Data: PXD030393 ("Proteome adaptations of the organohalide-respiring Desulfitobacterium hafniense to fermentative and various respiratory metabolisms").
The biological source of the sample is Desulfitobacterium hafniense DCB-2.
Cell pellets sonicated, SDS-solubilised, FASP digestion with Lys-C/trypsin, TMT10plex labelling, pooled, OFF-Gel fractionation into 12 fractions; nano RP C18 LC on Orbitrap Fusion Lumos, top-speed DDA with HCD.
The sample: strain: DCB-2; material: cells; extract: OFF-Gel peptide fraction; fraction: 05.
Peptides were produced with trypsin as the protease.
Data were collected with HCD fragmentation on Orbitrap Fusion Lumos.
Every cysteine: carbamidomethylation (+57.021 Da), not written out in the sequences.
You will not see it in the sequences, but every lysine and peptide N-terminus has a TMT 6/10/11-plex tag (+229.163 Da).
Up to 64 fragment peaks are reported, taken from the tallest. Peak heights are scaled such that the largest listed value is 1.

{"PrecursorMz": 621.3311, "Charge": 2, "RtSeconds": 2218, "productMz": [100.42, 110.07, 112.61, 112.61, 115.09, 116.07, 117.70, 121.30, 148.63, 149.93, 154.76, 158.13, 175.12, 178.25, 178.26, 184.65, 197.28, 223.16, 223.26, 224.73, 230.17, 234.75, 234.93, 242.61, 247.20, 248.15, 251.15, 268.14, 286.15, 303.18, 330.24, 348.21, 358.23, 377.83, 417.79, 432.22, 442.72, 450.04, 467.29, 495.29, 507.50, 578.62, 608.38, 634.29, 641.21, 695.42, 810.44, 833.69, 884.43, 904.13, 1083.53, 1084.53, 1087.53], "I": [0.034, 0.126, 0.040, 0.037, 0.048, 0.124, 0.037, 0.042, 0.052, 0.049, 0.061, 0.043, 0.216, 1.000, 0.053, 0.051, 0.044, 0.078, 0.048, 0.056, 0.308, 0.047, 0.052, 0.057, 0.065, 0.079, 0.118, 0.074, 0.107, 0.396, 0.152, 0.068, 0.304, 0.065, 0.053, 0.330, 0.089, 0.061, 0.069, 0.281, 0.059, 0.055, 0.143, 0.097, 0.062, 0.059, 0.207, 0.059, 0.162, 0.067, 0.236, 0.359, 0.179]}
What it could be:
1. QHLSDEQR (0.99)
PTMs: only the fixed ones
Formula: C48[13C]4H85N16[15N]O18
Error: +9.1 ppm
Matched intensity: 49%
Backbone bonds with an ion: 7 of 7
Source protein: histidine kinase (Dhaf_4625, B8FXM5)
Species: Desulfitobacterium hafniense
Measured neutral mass: 1240.648 Da
Annotation: y2 at 303.18; y3 at 432.22; whole tag at 230.17; b1 at 358.23; b2 at 495.29; y1 at 175.12; b5 at 810.44; y7 at 884.43; a1 at 330.24; b3 at 608.38; immonium H at 110.07; internal-HL at 251.15; y2-17 at 286.15; y5 at 634.29; y7^2+ at 442.72; internal-HL-28 at 223.16; a2 at 467.29; b4^2+ at 348.21; b4 at 695.42